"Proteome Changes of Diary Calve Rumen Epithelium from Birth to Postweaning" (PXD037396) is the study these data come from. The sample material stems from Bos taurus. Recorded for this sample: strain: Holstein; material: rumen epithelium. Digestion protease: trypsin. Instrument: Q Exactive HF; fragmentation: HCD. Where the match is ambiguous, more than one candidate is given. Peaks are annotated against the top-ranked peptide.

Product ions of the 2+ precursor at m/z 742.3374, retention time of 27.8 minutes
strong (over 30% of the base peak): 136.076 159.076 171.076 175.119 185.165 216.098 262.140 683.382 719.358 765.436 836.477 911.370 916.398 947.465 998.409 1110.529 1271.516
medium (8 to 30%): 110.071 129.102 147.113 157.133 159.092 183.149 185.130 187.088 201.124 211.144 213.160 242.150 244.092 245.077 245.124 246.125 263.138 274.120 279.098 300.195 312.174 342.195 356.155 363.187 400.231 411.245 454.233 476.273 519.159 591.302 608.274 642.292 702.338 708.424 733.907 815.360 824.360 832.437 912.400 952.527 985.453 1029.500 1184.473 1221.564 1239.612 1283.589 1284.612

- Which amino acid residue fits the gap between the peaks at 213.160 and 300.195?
  The observed gap, 87.035, agrees with the residue mass of serine (S), 87.032.

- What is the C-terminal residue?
  K = lysine.

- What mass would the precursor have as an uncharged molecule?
  Take the m/z, subtract 1.00728, multiply what remains by 2, and you get 1482.660 Da.

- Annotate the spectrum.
  * 147.11 = y1
* 363.19 = y3
* 608.27 = y5
* 824.36 = y7
* 911.37 = y8
* 998.41 = y9
* 1184.47 = y10
* 1271.52 = y11
* 213.16 = b2
* 300.20 = b3
* 129.10 = y1-18
* 185.17 = a2
* 159.09 = imm. W

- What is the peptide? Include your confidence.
  LVSWSSSENMSEK (99%)